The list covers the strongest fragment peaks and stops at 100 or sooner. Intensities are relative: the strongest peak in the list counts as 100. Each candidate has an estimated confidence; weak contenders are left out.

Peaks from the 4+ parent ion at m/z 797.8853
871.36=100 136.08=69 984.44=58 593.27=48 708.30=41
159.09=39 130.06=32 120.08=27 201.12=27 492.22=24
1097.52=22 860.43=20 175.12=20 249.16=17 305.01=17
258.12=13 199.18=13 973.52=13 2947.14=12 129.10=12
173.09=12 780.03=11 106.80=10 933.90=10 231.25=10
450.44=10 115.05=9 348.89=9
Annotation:
175.12 y1 +R
492.22 y4 +GME
593.27 y5 +T
708.30 y6 +D
871.36 y7 +Y
984.44 y8 +L
1097.52 y9 +L
258.12 b2 +WA
136.08 immonium Y
159.09 immonium W
Ranking:
1. WASSYLTEAGREENAAELLLLYDTGMER, probability 90%
Theoretical neutral mass: 3187.5132 Da | Intensity explained: 62% | From protein: Release factor glutamine methyltransferase (prmC, P45873) | Location: 10-37

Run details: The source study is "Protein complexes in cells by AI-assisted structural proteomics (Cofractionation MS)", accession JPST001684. The sample was taken from Bacillus subtilis subsp. subtilis str. 168. Experimental condition: strain: 168. Proteolytic enzyme: trypsin. Note that the instrument was Q Exactive.